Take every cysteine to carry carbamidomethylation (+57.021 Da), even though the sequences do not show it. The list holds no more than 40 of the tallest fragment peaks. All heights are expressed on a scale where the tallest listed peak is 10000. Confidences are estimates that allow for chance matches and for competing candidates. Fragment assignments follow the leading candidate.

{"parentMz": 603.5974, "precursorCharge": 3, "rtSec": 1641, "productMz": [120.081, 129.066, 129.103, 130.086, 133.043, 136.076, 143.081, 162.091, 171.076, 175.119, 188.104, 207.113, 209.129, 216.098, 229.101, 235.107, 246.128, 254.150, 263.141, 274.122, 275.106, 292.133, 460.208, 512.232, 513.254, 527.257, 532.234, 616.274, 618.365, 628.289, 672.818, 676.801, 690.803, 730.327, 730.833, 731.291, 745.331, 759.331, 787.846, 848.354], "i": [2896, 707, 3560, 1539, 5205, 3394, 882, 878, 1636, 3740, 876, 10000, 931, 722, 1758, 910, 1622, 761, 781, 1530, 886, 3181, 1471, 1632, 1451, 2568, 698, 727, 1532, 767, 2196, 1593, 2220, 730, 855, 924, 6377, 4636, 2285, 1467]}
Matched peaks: 292.13 = y2 +CL; 672.82 = y11++; 730.33 = y12++ +D; 787.85 = y13++ +D; 235.11 = b2 +SF; 532.23 = b9++; 690.80 = b12++ +PYG; 759.33 = b13++ +H; 274.12 = y2-H2O; 207.11 = a2; 120.08 = imm. F; 133.04 = imm. C(cam); 136.08 = imm. Y; 730.83 = y12++ M+1
Candidates:
#1 SFDDGNRDRPYGHCL, 0.90
Molecular formula: C75H109N25O26S
Theoretical neutral mass: 1807.7696 Da
Precursor mass error: +0.4 ppm
Explained intensity: 49%
Bond coverage: 6 of 14
Cleavage: one end was not made by the enzyme

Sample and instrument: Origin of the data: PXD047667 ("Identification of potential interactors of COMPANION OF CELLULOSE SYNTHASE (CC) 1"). The sample derives from Arabidopsis thaliana. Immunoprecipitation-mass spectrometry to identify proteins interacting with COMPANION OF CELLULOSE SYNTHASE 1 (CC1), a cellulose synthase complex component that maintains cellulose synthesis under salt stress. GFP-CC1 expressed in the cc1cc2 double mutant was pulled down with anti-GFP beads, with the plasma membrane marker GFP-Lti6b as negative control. Sample details: material: seedlings; time: 10 days growth; medium: liquid half-strength Murashige and Skoog with 1% sucrose; extract: microsomal fraction, anti-GFP immunoprecipitation. enzyme=trypsin. Precursors were fragmented using HCD; instrument: Q Exactive HF.